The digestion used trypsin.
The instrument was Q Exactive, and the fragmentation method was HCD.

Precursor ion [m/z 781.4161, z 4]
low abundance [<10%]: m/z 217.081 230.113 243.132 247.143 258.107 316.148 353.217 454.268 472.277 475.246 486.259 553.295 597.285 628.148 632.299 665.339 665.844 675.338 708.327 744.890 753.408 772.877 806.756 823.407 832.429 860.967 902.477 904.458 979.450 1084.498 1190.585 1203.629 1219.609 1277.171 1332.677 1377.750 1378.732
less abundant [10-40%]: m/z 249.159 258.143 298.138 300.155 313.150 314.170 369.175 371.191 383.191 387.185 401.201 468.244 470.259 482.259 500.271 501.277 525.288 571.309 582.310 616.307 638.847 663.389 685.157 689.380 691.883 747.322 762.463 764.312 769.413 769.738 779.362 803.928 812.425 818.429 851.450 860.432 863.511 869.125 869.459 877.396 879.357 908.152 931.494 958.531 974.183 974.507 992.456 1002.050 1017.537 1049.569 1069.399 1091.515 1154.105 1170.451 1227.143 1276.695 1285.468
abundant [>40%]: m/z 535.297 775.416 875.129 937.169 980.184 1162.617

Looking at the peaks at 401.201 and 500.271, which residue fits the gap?
Spacing 99.070 -> valine (V), residue mass 99.068.

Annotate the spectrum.
535.30 is y5; 663.39 is y6 +K; 762.46 is y7 +V; 863.51 is y8 +T; 1049.57 is y10 +GE; 525.29 is y10²⁺; 582.31 is y11²⁺ +N; 1276.70 is y12 +I; 638.85 is y12²⁺; 1377.75 is y13 +T; 689.38 is y13²⁺; 753.41 is y14²⁺ +Q; 803.93 is y15²⁺ +T; 958.53 is y18²⁺ +PVI; 1002.05 is y19²⁺ +S; 1162.62 is y22²⁺ +PSH; 775.42 is y22³⁺; 1227.14 is y23²⁺ +E; 818.43 is y23³⁺; 851.45 is y24³⁺ +V; 875.13 is y25³⁺ +A; 908.15 is y26³⁺ +V; 937.17 is y27³⁺ +S; 980.18 is y28³⁺ +E; 314.17 is b3 +AIE; 401.20 is b4 +S; 500.27 is b5 +V; 571.31 is b6 +A; 744.89 is y14-NH3²⁺; 1154.11 is y22-NH3²⁺; 383.19 is b4-H2O; 482.26 is b5-H2O; 553.30 is b6-H2O; 472.28 is a5; 217.08 is int. ES; 230.11 is int. TQ; 243.13 is int. IE; 258.14 is int. SVA; 298.14 is int. ESV-H2O; 300.16 is int. AVE; 316.15 is int. ESV; 387.19 is int. ESVA

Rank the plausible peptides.
1. AIESVAVEPSHSPVITQTINGETVKPGPHK: 99%